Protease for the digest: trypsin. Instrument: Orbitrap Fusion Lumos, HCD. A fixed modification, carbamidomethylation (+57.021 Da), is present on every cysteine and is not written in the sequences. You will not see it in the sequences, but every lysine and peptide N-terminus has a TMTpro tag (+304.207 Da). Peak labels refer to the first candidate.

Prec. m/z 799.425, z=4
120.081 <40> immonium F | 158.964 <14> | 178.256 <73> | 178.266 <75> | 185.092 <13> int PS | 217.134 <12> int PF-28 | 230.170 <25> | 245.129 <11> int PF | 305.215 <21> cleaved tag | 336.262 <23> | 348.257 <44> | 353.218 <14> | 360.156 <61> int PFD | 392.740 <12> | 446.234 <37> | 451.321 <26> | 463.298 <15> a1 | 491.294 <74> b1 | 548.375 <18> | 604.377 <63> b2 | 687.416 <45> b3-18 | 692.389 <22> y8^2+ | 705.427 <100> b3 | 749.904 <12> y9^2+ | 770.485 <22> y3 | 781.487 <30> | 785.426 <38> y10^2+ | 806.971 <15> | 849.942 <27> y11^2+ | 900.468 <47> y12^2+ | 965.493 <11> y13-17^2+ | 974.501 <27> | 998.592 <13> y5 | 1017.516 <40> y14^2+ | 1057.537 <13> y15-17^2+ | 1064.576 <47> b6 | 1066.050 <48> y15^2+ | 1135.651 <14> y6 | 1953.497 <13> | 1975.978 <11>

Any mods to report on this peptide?
No, none to report.

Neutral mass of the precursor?
3193.671 Da, which is the difference m/z − 1.00728 multiplied by 4.

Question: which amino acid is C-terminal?
R, that is, arginine.

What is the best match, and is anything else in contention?
WLTPFDPSFTEADTFHLDKYR
P(correct): 0.90

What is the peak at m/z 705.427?
You are looking at b3 at m/z 705.427, which corresponds to the first 3 residues (WLT), charge 1+.

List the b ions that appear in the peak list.
b1, b2, b3 and b6.

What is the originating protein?
Protein Z-dependent protease inhibitor (Serpina10, Q8R121), residues 246 to 266.

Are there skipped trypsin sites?
Yes, 1; the enzyme did not cut after K19.